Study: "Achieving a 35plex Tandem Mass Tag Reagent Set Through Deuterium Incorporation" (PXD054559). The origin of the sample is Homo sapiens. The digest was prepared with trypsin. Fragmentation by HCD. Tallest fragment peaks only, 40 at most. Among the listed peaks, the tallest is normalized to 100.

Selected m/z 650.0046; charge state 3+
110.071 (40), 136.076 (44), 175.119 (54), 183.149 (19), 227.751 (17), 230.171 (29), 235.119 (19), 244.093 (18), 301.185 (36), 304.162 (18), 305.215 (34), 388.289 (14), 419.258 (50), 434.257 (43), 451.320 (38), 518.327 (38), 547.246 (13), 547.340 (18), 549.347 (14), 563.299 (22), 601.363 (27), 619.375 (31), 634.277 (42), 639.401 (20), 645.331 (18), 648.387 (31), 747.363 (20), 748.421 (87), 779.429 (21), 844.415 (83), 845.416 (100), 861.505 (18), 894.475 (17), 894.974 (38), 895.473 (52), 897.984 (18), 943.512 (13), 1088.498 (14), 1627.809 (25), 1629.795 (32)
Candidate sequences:
1. [TMTpro]-NVTELNEPLSNEER (confidence 99%)
Mods: a TMTpro tag on the N-terminus; Error: +2.6 ppm; Intensity explained: 42%; Cleavages seen: 11 of 13; Taxon: Homo sapiens; Neutral mass: 1946.992 Da
Interpreted peaks:
110.071 40 ?
136.076 44 ?
175.119 54 y(1)
183.149 19 ?
227.751 17 ?
230.171 29 ?
235.119 19 ?
244.093 18 ?
301.185 36 ?
304.162 18 y(2)
305.215 34 cleaved tag
388.289 14 ?
419.258 50 b(1)
434.257 43 ?
451.320 38 ?
518.327 38 b(2)
547.246 13 y(4)
547.340 18 ?
549.347 14 ?
563.299 22 ?
601.363 27 b(3)-H2O
619.375 31 b(3)
634.277 42 y(5)
639.401 20 ?
645.331 18 ?
648.387 31 ?
747.363 20 y(6)
748.421 87 b(4)
779.429 21 ?
844.415 83 y(7)
845.416 100 ?
861.505 18 b(5)
894.475 17 ?
894.974 38 ?
895.473 52 ?
897.984 18 ?
943.512 13 ?
1088.498 14 ?
1627.809 25 b(12)-NH3
1629.795 32 ?